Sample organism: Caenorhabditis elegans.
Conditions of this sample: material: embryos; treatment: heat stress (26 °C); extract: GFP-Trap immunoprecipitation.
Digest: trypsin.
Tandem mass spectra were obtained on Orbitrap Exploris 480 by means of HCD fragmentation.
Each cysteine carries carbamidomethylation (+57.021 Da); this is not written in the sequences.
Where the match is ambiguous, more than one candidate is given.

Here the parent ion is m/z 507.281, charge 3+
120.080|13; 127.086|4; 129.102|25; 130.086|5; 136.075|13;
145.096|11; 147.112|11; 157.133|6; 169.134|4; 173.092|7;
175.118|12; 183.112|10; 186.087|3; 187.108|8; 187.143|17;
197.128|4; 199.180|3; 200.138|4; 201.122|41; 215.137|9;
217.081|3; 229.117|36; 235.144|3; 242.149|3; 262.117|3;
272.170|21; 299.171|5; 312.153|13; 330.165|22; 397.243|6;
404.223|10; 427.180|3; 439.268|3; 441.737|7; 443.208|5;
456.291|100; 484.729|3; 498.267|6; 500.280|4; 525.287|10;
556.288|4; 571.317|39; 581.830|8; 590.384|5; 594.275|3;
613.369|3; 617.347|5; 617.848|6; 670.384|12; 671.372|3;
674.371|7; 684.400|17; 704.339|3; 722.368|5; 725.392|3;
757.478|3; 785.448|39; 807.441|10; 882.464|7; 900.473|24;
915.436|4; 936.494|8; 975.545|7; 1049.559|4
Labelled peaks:
145.096 a2
173.092 b2
175.118 y1
272.170 y2
404.223 y7^2
500.280 y4
525.287 y9^2
581.830 y10^2
613.369 y5
617.347 y11^2
617.848 y11^2 13C
670.384 y6
674.371 y12^2
807.441 y7
936.494 y8
1049.559 y9
Proposed peptides:
- ATNALLEHGIVEPR: 0.99
Modified residues: none
Chemical formula: C66H110N20O21
Monoisotopic mass: 1518.8154 Da
Share of listed intensity explained: 20%
From protein: Nuclear Pore complex Protein (npp-3, Q21436)
Residues: 756-769
Stretches of unproven order: A1-T2, V11-E12